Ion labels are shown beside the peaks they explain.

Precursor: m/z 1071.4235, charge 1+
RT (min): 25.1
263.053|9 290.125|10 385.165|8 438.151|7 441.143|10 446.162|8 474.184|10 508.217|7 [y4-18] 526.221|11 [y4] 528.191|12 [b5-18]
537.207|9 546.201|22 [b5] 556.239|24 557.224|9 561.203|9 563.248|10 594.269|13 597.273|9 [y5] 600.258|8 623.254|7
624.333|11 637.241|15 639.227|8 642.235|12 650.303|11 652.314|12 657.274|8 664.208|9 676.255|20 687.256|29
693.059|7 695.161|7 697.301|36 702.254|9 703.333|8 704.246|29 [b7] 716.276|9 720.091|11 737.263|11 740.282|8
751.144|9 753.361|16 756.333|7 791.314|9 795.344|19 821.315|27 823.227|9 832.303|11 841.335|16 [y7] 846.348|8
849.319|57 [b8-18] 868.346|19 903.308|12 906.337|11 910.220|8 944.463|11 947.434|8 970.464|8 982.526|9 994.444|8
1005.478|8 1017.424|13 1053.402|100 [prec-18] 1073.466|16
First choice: TEEDAGTYW
Confidence: almost certain
Not ruled out: none found
Monoisotopic mass: 1070.4193 Da; Bonds covered: 4 of 8; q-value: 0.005; Observed mass: 1070.416 Da; Residues the ladder does not order: T1-E2, E3-D4, G6-T7, Y8-W9

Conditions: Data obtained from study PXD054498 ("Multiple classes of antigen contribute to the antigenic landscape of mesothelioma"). Biological source: Homo sapiens. The sample: material: pleural effusion cells; clinical group: epithelioid malignant pleural mesothelioma; extract: HLA class I peptides (W6/32 immunoprecipitation). Data were acquired on peptides that had not been treated with a protease. Data acquired on Bruker Daltonics timsTOF series.